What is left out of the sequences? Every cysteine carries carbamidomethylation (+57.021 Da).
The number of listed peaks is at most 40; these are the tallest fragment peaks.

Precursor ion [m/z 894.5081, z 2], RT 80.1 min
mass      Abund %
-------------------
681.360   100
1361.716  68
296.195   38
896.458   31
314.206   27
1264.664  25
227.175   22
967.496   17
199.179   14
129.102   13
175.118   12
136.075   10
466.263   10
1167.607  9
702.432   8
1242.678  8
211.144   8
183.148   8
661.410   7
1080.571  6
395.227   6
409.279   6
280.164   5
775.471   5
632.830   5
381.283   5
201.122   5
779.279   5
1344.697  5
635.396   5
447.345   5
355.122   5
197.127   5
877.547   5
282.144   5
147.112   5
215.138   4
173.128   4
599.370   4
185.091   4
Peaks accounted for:
y_13++	681.360
y_13+	1361.716
b_3-H2O+	296.195
y_8+	896.458
b_3+	314.206
y_12+	1264.664
b_2+	227.175
y_9+	967.496
a_2+	199.179
y_1+	175.118
int PPSLA	466.263
y_11+	1167.607
int LP	211.144
int LP-CO	183.148
y_10+	1080.571
int SLPP	395.227
b_4-H2O+	409.279
y_12++	632.830
int LS	201.122
y_13-NH3+	1344.697
int PPS	282.144
int LS-CO	173.128
int PS	185.091
Proposed peptides:
  LLSLPPSLAPTFGAFTR	99%
Monoisotopic mass: 1786.9982 Da | Explained intensity: 81% | Cleavages seen: 9 of 16 | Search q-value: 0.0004 | Species: Moorella thermoacetica | Observed mass: 1787.002 Da

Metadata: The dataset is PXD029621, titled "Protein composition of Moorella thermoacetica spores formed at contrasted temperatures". The sample originates from Moorella thermoacetica ATCC 39073. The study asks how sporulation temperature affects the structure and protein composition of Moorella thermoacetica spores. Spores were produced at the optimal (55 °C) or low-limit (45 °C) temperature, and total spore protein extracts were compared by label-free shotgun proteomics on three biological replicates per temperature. Digestion was done with trypsin. Instrument: Exactive Plus; fragmentation: HCD.